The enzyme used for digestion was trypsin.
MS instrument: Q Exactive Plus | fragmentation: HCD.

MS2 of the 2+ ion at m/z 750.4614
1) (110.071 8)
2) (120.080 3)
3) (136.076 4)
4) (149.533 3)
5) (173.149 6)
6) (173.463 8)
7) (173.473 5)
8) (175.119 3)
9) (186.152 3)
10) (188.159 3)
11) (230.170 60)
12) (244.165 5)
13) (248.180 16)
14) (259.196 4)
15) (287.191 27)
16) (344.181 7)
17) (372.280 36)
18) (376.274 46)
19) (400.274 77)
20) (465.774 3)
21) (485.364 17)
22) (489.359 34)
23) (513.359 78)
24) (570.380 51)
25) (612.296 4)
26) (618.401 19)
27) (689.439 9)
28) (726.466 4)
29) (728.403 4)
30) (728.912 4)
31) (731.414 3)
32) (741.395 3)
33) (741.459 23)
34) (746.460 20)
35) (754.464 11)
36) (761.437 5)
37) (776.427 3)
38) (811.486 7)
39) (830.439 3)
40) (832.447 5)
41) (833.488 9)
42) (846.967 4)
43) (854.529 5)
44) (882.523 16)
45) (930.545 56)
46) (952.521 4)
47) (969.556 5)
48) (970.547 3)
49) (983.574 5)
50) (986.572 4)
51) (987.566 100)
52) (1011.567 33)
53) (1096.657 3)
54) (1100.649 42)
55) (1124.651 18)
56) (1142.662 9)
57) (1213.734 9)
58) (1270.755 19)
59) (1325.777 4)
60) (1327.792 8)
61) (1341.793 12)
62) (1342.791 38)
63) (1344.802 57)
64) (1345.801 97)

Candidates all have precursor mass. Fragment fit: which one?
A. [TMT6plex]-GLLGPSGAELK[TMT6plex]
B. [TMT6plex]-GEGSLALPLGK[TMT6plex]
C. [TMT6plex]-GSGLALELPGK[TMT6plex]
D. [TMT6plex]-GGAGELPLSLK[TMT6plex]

[TMT6plex]-GLLGPSGAELK[TMT6plex], listed as A. Matched fragment ions of the b and y series: 20 for A, 4 for B, 4 for C and 6 for D.

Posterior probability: 0.99
Peak annotations: 376.274 (y1) | 489.359 (y2) | 618.401 (y3) | 689.439 (y4) | 746.460 (y5) | 833.488 (y6) | 930.545 (y7) | 465.774 (y7^2+) | 987.566 (y8) | 1100.649 (y9) | 1213.734 (y10) | 287.191 (b1) | 400.274 (b2) | 513.359 (b3) | 570.380 (b4) | 754.464 (b6) | 811.486 (b7) | 882.523 (b8) | 1011.567 (b9) | 1124.651 (b10) | 969.556 (y8-H2O) | 970.547 (y8-NH3) | 259.196 (a1) | 372.280 (a2) | 485.364 (a3) | 726.466 (a6) | 854.529 (a8) | 983.574 (a9) | 1096.657 (a10) | 741.459 (parent-H2O^2+) | 230.170 (tag ion)